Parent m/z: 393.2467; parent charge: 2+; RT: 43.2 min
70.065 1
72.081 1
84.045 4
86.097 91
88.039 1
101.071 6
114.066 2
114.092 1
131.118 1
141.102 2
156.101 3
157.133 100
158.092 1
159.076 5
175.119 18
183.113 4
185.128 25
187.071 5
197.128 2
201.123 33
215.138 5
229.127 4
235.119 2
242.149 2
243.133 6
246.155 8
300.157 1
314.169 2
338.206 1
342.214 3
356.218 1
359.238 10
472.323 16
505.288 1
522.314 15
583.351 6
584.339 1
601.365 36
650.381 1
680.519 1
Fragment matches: 175.119 [y1], 246.155 [y2], 359.238 [y3], 472.323 [y4], 601.365 [y5], 185.128 [b2], 314.169 [b3], 158.092 [y1-NH3], 229.127 [y2-NH3], 342.214 [y3-NH3], 583.351 [y5-H2O], 584.339 [y5-NH3], 157.133 [a2], 215.138 [internal IE-CO], 243.133 [internal IE], 338.206 [internal IEL-H2O], 356.218 [internal IEL], 84.045 [E-H2O immonium], 86.097 [L/I immonium]
Peptide: AIELLAR, 0.85
Elemental formula: C35H64N10O10 | Calculated mass: 784.4807 Da | Precursor mass error: -2.3 ppm | Share of listed intensity explained: 79% | Measured neutral mass: 784.479 Da

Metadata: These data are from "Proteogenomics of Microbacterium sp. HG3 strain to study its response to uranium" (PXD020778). The sample was taken from Microbacterium sp. The protease used was trypsin. The experiment used Q Exactive HF as its mass spectrometer.